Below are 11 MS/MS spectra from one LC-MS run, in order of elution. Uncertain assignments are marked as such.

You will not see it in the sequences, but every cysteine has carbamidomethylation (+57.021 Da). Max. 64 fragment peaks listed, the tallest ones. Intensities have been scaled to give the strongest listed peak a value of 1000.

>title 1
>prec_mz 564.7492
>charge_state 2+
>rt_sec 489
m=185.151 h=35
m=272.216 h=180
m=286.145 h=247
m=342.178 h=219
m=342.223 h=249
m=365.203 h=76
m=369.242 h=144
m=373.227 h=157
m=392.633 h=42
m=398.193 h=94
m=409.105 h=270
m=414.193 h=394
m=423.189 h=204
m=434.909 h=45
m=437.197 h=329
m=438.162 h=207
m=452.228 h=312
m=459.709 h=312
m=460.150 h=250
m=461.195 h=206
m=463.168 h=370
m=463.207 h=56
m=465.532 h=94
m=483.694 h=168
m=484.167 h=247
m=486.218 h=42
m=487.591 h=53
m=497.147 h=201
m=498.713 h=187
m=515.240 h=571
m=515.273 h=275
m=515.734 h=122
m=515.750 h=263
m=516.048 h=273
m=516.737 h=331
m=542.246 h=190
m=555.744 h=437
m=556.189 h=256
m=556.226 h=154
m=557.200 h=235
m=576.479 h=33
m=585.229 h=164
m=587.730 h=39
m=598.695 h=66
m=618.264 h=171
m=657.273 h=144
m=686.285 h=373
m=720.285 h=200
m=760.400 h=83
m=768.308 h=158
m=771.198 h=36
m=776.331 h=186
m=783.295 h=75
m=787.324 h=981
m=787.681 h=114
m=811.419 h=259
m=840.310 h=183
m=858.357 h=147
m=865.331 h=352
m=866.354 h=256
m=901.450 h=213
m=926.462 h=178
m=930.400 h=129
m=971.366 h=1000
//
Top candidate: GAAAATSSKTPS(+79.97) [35%] / GAAAATSSKT(+79.97)PS [35%] / GAAAATSS(+79.97)KTPS [10%] / GAAAATS(+79.97)SKTPS [5%]
The doubt is over which residue is modified.
Organism: Homo sapiens
Neutral mass: 1127.484 Da
Fragment matches (best match):
- y6, 686.285
- y7, 787.324
- y8, 858.357
- b5, 342.178
- y3-H3PO4, 286.145
- b11-NH3, 926.462
- p-H2O²⁺, 555.744
- p-NH3²⁺, 556.226

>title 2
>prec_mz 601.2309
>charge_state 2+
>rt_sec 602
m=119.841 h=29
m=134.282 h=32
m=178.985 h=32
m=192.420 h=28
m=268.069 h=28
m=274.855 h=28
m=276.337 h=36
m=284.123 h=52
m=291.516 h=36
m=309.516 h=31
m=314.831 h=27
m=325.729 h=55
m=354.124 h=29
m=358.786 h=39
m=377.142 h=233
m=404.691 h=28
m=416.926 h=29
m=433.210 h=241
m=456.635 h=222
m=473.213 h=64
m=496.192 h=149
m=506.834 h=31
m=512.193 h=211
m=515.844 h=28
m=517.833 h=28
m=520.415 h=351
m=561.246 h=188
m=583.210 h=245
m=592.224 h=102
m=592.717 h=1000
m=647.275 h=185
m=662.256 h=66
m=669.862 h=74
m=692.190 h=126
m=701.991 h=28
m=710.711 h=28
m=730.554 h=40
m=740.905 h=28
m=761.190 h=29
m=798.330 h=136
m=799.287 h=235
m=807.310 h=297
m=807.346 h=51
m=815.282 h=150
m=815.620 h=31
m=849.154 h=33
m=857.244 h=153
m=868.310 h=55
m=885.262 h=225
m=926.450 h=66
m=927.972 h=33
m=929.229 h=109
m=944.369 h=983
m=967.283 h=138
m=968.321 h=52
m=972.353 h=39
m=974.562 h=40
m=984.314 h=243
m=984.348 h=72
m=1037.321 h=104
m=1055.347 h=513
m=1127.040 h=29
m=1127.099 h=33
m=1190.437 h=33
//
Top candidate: CPHCSY(+79.97)VAK [80%]
Neutral mass: 1200.447 Da
Fragment matches:
- y5, 647.275
- y6, 807.310
- y7, 944.369
- b7, 984.314
- b8, 1055.347
- b3-H2O, 377.142
- p-H2O²⁺, 592.224
- p-NH3²⁺, 592.717

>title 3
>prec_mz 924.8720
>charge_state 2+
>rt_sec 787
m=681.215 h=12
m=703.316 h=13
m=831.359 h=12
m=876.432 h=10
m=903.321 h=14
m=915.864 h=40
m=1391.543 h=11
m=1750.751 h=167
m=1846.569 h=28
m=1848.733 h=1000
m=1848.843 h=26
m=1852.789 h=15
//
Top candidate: GKADDMSDDQGTS(+79.97)VQSK [20%] / GKADDMSDDQGTSVQS(+79.97)K [20%] / GKADDMS(+79.97)DDQGTSVQSK [15%] / GKADDMSDDQGT(+79.97)SVQSK [10%]
The doubt is over which residue is modified.
Neutral mass: 1847.729 Da
Fragment matches (best match):
- p-H2O²⁺, 915.864
- p, 1848.733

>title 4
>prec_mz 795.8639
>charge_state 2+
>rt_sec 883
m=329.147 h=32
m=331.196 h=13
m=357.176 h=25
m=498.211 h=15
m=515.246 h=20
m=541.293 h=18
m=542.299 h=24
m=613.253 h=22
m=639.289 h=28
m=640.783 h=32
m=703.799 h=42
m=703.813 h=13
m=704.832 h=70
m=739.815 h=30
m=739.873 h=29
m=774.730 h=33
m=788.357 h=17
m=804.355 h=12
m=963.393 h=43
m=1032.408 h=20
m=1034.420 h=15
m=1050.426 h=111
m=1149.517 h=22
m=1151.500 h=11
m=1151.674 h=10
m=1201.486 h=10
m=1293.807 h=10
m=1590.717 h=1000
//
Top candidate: LAEQVSSY(+79.97)NESKR [80%] / LAEQVSSYNES(+79.97)KR [5%]
The doubt is over which residue is modified.
Organism: Homo sapiens
Neutral mass: 1589.713 Da
Fragment matches (best match):
- y7, 963.393
- y8, 1050.426
- y10²⁺, 639.289
- y11²⁺, 703.799
- b5, 541.293
- b10, 1201.486
- y8-H2O, 1032.408
- p, 1590.717

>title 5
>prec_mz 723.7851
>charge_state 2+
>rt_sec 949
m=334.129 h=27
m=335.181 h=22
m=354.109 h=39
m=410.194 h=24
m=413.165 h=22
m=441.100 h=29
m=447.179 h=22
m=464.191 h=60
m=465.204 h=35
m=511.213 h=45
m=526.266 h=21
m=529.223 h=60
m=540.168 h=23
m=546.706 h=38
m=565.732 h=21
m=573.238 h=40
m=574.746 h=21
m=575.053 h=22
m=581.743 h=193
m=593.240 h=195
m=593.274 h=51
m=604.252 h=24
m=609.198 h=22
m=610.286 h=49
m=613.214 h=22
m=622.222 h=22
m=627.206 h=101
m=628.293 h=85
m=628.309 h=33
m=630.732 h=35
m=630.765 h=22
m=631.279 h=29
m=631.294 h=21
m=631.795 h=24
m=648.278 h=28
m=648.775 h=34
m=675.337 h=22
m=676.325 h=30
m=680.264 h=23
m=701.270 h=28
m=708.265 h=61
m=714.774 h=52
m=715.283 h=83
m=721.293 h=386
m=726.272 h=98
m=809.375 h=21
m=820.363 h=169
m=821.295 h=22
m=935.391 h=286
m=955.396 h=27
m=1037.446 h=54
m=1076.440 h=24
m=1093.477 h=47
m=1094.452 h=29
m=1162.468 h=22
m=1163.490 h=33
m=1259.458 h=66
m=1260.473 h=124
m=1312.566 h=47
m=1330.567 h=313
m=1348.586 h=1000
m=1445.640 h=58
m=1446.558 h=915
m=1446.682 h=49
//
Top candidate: SVS(+79.97)GTDVQEECR [99%]
Organism: Homo sapiens
Neutral mass: 1445.556 Da
Order not shown by the fragments: G4-T5, E10-R12
Fragment matches:
- y3, 464.191
- y4, 593.240
- y5, 721.293
- y6, 820.363
- y7, 935.391
- y9, 1093.477
- y10, 1260.473
- y10²⁺, 630.732
- y11²⁺, 680.264
- b3, 354.109
- b6, 627.206
- b7, 726.272
- y9-NH3, 1076.440
- y10-H3PO4, 1162.468
- y10-H3PO4²⁺, 581.743
- y10-NH3²⁺, 622.222
- y11-H3PO4²⁺, 631.279
- b6-H3PO4, 529.223
- b6-H2O, 609.198
- b7-H3PO4, 628.293
- b7-H2O, 708.265
- p-H2O²⁺, 714.774
- p-NH3²⁺, 715.283
- p, 1446.558
- S(+79.97)GTD internal, 441.100

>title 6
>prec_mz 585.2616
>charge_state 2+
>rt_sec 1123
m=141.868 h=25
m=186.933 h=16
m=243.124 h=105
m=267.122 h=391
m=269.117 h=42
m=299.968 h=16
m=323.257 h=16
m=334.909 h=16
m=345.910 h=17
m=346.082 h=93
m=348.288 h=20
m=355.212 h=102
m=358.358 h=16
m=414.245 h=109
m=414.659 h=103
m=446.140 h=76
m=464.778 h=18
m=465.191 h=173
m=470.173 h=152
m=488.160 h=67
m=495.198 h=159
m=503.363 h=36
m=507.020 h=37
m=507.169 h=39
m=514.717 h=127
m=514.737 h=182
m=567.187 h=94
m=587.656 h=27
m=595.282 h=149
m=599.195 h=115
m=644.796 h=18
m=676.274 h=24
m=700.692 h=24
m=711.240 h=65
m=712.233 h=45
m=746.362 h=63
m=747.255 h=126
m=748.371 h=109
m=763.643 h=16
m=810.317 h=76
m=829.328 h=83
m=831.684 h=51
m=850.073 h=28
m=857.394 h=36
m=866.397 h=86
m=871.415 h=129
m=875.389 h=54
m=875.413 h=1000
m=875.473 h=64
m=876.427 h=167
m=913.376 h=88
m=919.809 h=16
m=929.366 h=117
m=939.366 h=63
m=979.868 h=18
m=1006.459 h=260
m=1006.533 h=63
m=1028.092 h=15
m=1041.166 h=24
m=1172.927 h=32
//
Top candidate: YMEENDQLK [90%]
Organism: Homo sapiens
Neutral mass: 1168.509 Da
Order not shown by the fragments: E4-K9
Fragment matches:
- y6, 746.362
- y7, 875.413
- y8, 1006.459
- y7-H2O, 857.394
- EEND internal, 488.160

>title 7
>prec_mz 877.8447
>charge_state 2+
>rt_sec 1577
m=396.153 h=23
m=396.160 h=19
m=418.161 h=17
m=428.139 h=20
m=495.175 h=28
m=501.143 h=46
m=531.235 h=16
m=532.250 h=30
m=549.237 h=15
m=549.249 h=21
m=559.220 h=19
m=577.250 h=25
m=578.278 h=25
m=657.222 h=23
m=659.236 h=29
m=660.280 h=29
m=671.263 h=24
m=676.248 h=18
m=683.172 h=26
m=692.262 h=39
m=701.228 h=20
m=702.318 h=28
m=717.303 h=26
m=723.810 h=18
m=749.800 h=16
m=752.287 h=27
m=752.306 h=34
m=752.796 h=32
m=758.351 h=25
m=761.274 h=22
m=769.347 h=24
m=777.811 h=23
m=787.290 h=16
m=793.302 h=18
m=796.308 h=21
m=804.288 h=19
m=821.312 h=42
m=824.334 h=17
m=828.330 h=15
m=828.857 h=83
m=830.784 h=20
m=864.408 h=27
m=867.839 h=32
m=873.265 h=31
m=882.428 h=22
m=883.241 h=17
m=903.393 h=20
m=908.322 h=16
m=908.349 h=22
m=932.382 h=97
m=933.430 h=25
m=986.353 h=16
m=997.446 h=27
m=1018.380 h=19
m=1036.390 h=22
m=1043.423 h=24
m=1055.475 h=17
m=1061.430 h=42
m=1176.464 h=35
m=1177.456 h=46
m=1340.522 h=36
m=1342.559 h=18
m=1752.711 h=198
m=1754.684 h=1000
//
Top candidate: AEGY(+79.97)AEGDLTLY(+79.97)HR [85%]
Organism: Homo sapiens
Neutral mass: 1753.675 Da
Order not shown by the fragments: A1-E2, G3-Y4, A5-E6, T10-R14
Fragment matches:
- y5, 769.347
- y6, 882.428
- y7, 997.446
- y12²⁺, 777.811
- b4, 501.143
- b6, 701.228
- b8, 873.265
- b9, 986.353
- y5-NH3, 752.306
- y6-H2O, 864.408
- p-H3PO4²⁺, 828.857
- p, 1754.684

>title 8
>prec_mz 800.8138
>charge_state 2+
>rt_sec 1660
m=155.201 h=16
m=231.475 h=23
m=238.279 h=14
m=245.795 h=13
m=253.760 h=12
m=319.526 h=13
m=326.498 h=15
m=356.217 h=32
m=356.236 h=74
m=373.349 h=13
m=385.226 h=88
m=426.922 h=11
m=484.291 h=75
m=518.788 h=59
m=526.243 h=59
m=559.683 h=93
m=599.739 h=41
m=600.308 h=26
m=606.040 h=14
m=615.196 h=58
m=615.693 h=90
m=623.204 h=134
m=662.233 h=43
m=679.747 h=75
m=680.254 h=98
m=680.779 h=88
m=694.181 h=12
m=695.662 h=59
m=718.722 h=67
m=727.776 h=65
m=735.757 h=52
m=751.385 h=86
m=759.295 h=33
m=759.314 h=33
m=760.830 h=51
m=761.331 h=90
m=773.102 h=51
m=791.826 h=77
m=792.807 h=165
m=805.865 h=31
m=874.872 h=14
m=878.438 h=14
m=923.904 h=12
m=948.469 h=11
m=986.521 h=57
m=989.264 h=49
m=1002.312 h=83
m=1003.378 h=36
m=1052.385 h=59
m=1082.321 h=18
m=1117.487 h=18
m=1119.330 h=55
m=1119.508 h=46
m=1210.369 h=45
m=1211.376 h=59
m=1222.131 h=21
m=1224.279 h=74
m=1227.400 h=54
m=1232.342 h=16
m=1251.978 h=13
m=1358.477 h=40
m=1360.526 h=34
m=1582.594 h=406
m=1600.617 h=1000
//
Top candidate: ELLQDY(+79.97)Y(+79.97)MTHK [85%]
Organism: Homo sapiens
Neutral mass: 1599.613 Da
Order not shown by the fragments: E1-L2, Q4-D5, Y7-M8, T9-K11
Fragment matches:
- y3, 385.226
- y5, 759.295
- y6, 1002.312
- y8²⁺, 623.204
- y9, 1358.477
- y9²⁺, 679.747
- b3, 356.217
- y8-H2O, 1227.400
- y10-NH3²⁺, 727.776
- p, 1600.617
- y9²⁺ 13C, 680.254

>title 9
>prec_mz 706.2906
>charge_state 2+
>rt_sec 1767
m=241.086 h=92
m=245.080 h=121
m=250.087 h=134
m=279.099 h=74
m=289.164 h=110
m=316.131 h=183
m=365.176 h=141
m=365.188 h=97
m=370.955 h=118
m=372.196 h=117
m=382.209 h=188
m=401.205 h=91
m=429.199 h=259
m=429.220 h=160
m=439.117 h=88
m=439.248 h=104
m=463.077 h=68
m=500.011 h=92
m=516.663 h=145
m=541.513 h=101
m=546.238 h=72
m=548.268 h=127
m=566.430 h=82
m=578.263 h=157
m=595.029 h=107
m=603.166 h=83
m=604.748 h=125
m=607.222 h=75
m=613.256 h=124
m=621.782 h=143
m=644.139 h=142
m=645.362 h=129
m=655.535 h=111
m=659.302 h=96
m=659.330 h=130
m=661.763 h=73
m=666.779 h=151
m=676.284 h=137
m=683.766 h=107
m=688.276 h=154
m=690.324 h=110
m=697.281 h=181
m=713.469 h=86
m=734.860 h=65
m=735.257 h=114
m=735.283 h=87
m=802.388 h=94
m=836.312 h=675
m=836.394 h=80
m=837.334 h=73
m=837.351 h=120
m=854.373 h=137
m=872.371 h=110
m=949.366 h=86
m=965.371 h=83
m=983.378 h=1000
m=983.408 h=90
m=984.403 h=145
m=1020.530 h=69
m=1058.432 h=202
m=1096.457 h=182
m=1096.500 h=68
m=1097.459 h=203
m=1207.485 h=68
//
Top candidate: ADELFTEY(+79.97)ESK [98%]
Organism: Homo sapiens
Neutral mass: 1410.567 Da
Order not shown by the fragments: A1-D2, E7-K11
Fragment matches:
- y5, 735.257
- y6, 836.312
- y7, 983.378
- y8, 1096.457
- y9²⁺, 613.256
- b4, 429.199
- y7-H2O, 965.371
- y9-H2O, 1207.485
- y9-NH3²⁺, 604.748
- y10-H2O²⁺, 661.763
- b6-H2O, 659.302
- a4, 401.205
- p-H2O²⁺, 697.281
- y8 13C, 1097.459

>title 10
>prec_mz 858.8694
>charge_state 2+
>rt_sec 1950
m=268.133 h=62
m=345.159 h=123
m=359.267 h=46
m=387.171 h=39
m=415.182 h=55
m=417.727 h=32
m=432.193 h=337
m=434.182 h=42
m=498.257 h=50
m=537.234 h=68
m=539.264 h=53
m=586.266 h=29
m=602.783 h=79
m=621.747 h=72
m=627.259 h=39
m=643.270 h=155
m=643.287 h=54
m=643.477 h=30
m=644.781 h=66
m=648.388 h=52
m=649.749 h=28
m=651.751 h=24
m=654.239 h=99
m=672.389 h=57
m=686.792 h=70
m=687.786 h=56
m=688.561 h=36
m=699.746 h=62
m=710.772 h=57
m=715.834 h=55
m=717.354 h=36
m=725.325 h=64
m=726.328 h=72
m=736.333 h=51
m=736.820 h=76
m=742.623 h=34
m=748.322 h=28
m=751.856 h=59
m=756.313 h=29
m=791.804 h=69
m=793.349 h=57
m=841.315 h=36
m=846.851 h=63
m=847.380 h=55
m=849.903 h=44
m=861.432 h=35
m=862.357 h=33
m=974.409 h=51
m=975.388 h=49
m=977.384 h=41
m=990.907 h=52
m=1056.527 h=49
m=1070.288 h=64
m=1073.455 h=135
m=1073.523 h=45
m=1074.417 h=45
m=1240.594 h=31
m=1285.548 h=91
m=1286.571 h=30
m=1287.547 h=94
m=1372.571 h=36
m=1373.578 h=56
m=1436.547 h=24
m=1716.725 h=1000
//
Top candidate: MNVSPDVNY(+79.97)EELAR [90%]
Organism: Homo sapiens
Neutral mass: 1715.724 Da
Order not shown by the fragments: P5-D6, N8-R14
Fragment matches:
- y7, 974.409
- y8, 1073.455
- y8²⁺, 537.234
- y10, 1285.548
- y10²⁺, 643.270
- y11, 1372.571
- y11²⁺, 686.792
- y12²⁺, 736.333
- y13²⁺, 793.349
- b3, 345.159
- b4, 432.193
- b7-H2O, 725.325
- p, 1716.725
- y11 13C, 1373.578

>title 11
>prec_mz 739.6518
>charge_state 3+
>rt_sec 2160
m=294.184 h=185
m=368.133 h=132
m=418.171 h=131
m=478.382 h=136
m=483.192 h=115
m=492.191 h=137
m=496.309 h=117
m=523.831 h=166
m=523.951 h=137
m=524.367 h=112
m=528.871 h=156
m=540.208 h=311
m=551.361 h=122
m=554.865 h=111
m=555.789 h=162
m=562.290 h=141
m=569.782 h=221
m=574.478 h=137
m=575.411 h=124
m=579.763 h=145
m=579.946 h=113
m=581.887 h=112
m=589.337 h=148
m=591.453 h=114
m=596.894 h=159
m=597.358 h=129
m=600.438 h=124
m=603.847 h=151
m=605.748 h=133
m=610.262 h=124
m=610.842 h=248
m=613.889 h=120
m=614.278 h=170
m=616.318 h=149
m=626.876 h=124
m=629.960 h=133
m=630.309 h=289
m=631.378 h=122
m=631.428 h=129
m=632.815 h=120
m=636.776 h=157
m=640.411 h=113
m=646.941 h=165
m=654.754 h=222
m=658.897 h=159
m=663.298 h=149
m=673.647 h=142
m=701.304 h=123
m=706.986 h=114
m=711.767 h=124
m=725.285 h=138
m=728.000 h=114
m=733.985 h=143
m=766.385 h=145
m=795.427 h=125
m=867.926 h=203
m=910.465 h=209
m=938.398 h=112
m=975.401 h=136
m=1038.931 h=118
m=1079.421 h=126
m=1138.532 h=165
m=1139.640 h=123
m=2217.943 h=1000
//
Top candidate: DDAT(+79.97)PVRDEPMDAESITFK [90%]
Organism: Homo sapiens
Neutral mass: 2215.934 Da
Order not shown by the fragments: D1-T4, P5-R7, D8-E9, P10-M11, A13-T17, F18-K19
Fragment matches:
- y2, 294.184
- y7, 795.427
- y8, 910.465
- y10, 1138.532
- y10²⁺, 569.782
- y15²⁺, 867.926
- b7²⁺, 418.171
- b9, 1079.421
- b9²⁺, 540.208
- b12²⁺, 711.767
- p-H3PO4³⁺, 706.986
- p-NH3³⁺, 733.985

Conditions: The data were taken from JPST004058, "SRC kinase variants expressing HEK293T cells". Sample origin: Homo sapiens. Sample details: strain: HEK293T; material: cell lysate; extract: TiO2 phosphopeptide enrichment. Proteins were subjected to digestion with trypsin.